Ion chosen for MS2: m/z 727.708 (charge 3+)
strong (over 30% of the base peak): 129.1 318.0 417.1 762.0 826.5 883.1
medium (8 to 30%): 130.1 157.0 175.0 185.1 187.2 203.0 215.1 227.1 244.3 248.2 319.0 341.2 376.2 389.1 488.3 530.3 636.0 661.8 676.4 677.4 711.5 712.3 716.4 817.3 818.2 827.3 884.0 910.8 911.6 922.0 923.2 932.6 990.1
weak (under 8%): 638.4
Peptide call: SDDVIETVYNDRGEIVKTK 0.99
Calculated monoisotopic mass: 2180.0961 Da | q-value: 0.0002 | Taxon: Mus musculus | Measured neutral mass: 2180.102 Da | Residues whose order the peaks leave open: S1-D2, Y9-V16, T18-K19
Ions assigned: 129.1 is y1-H2O, 175.0 is a2, 185.1 is b2-H2O, 203.0 is b2, 248.2 is y2, 318.0 is b3, 376.2 is y3, 417.1 is b4, 530.3 is b5, 661.8 is y11++, 711.5 is y12++, 762.0 is y13++, 826.5 is y14++, 883.1 is y15++, 932.6 is y16++, 990.1 is y17++

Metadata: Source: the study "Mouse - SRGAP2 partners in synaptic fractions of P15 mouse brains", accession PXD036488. The sample comes from Mus musculus. The study identifies proteins that form complexes with SRGAP2 in developing synapses. Sample conditions: strain: Swiss; material: brain synaptic membrane fraction; time: postnatal day 15; extract: co-immunoprecipitation, on-bead tryptic digest. Proteins were proteolysed with trypsin. Note that the data were acquired on Orbitrap Fusion with HCD fragmentation. Low-resolution MS/MS; allow 0.5 m/z on fragment masses.